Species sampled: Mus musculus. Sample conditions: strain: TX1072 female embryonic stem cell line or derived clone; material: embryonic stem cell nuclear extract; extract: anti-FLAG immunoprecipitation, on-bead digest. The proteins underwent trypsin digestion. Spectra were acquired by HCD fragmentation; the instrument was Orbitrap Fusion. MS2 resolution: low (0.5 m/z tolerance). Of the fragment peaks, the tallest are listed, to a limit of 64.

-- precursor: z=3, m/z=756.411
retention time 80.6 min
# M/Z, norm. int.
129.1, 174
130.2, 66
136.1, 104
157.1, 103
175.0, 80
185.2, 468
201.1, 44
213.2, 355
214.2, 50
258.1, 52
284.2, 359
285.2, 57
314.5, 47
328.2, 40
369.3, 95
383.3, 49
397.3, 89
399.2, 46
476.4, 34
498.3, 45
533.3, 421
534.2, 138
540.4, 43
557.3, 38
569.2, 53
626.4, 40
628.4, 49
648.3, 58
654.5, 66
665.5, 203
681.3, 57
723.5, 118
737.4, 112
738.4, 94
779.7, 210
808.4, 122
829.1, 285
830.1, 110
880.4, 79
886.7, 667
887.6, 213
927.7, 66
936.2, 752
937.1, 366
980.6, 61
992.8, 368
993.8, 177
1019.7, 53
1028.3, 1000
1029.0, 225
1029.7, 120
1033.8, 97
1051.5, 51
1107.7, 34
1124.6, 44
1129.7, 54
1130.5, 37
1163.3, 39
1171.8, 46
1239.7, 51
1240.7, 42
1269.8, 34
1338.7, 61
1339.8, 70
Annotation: 175.0 y1; 476.4 y4; 533.3 y5; 648.3 y6; 665.5 y12²⁺; 779.7 y14²⁺; 829.1 y15²⁺; 886.7 y16²⁺; 936.2 y17²⁺; 992.8 y18²⁺; 1028.3 y19²⁺; 213.2 b2; 284.2 b3; 397.3 b4; 157.1 y1-H2O; 185.2 a2; 369.3 a4; 534.2 y5 13C
Candidates, best first:
- LVAIVDVIDQNRALVDGPCTR | secure, 99%
Modified residues: none
Formula: C97H167N29O31S
Theoretical neutral mass: 2266.2104 Da
Share of listed intensity explained: 61%
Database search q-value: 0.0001
Neutral mass: 2266.211 Da
Order taken from the database: L1-V2, I8-D9, Q10-V15, P18-T20